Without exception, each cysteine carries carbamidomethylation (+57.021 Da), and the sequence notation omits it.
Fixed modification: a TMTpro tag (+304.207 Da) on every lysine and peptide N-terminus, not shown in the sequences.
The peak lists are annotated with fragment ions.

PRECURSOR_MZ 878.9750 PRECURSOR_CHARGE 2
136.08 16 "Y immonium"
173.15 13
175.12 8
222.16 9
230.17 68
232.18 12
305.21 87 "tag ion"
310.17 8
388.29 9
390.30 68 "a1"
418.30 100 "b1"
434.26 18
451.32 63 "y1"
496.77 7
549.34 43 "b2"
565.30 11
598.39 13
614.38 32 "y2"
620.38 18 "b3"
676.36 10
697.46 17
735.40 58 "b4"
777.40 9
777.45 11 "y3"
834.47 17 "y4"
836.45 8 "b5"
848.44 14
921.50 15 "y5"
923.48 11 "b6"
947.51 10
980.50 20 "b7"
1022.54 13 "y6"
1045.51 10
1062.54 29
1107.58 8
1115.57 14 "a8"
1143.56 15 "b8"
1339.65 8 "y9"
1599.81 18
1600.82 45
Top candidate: IMADTSGYYK - 0.99
Elemental formula: C67[13C]14H127N13[15N]4O23S | Theoretical neutral mass: 1755.9363 Da | Error: -0.5 ppm | Share of listed intensity explained: 64% | Bonds covered: 9 of 9 | Residues the ladder does not order: none

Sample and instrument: Organism: Mus musculus. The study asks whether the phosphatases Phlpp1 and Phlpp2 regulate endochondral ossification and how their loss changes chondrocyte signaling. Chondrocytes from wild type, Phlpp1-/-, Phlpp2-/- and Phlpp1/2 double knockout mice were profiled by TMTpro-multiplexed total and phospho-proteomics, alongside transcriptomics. Sample conditions: material: chondrocytes; extract: total protein (unenriched); fraction: 12. The peptides result from digestion with trypsin. Run on Orbitrap Fusion Lumos.